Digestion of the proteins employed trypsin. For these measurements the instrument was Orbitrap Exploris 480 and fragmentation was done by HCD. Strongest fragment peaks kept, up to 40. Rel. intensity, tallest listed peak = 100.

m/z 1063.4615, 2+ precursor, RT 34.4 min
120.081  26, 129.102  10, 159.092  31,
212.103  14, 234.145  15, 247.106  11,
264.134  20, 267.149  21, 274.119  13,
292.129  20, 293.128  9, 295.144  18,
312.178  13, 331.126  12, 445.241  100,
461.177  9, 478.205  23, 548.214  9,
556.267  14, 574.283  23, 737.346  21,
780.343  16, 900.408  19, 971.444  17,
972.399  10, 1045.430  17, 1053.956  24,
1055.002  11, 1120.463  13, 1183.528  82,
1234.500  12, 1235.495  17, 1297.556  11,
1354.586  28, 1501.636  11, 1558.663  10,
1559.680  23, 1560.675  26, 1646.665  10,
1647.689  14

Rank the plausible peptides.
FFTNDFGNPDAYYEPNSK
ID confidence: confident

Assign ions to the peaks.
- 120.08: immonium F
- 129.10: y1-H2O
- 212.10: internal NP
- 234.15: y2
- 267.15: a2
- 295.14: b2
- 331.13: internal TND
- 445.24: y4
- 556.27: y5-H2O
- 574.28: y5
- 737.35: y6
- 900.41: y7
- 971.44: y8
- 1183.53: y10
- 1297.56: y11
- 1354.59: y12

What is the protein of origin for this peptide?
catalase (Celly_3031, F0RDA6, Cellulophaga lytica), residues 372 to 389.

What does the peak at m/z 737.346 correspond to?
m/z 737.346: y6, the last 6 residues (YEPNSK), charge 1+.